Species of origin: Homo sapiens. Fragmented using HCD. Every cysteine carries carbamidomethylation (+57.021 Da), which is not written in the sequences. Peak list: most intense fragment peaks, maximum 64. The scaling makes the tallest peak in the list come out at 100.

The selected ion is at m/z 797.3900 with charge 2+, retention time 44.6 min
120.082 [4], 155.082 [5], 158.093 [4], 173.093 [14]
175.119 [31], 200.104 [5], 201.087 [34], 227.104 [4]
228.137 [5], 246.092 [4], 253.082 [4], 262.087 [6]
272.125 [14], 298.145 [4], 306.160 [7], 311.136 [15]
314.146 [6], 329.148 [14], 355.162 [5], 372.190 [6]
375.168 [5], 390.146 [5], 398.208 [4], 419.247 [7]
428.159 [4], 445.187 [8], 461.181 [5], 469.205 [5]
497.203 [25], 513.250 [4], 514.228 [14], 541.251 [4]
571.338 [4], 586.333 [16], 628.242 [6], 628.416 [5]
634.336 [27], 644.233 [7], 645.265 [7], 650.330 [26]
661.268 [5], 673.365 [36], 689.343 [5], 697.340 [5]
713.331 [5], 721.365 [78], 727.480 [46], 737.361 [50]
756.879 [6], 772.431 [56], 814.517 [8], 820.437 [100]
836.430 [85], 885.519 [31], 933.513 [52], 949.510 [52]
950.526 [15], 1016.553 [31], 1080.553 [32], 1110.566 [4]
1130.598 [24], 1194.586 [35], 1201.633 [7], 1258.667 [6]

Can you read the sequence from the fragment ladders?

The precursor's neutral mass is 1592.765 Da, given m/z 797.3900 and charge 2+.

In the y series, reading runs from the C-terminus and begins at water plus a proton (19.018):
y1 175.119: +156.101 = R
y2 306.160: +131.041 = M
y3 419.247: +113.087 = L/I
y ion 634.336: +215.089 = a gap that could be N + T, or Q + S
y ion 721.365: +87.029 = S
y ion 820.437: +99.072 = V
y ion 933.513: +113.076 = L/I
y ion 1080.553: +147.040 = M(+15.99)
y ion 1194.586: +114.033 = N
From: last y ion; to: whole peptide (MH+); difference: 399.19 = a gap that this step does not resolve

b ions, from the N-terminus, starting at a proton (1.007):
b2 201.087: +200.080 = a gap that could be A + E
b3 272.125: +71.038 = A
b4 329.148: +57.023 = G
b6 514.228: +185.080 = a gap that could be A + N, or G + Q
b7 661.268: +147.040 = M(+15.99)

b 329.148 plus y 1194.586 differs from the neutral mass plus two protons by 71.05 = A

Combined: [200.080]AGANM[+15.9949]LVS[215.089]LMR. These steps give only the mass of each gap. L is written for L/I.

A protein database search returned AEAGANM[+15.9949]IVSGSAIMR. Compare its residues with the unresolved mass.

AE accounts for the 200.080 gap (calc. 200.080).
GSA accounts for the 215.089 gap (calc. 215.091).
Total: 1592.765 Da calculated, 1592.765 Da from the precursor.

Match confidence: strong, 95%
Competing matches: AEAGANMIVSGSAIM[+15.9949]R - very weak, 5%
Peaks accounted for under the best match: 820.44 (y8), 721.37 (y7), 933.51 (y9), 1194.59 (y11), 201.09 (b2), 1080.55 (y10), 175.12 (y1), 1016.55 (y10-64), 634.34 (y6), 497.20 (b6-17), 1130.60 (y11-64), 311.14 (b4-18), 173.09 (a2), 514.23 (b6), 272.13 (b3), 329.15 (b4), 306.16 (y2), 644.23 (b7-17), 1201.63 (y12-64), 419.25 (y3), 1258.67 (y13-64), 314.15 (internal AGAN), 262.09 (internal NM[+15.9949]), 375.17 (internal NM[+15.9949]I), 697.34 (y14^2), 661.27 (b7), 200.10 (internal AGA), 390.15 (internal GANM[+15.9949]), 158.09 (y1-17)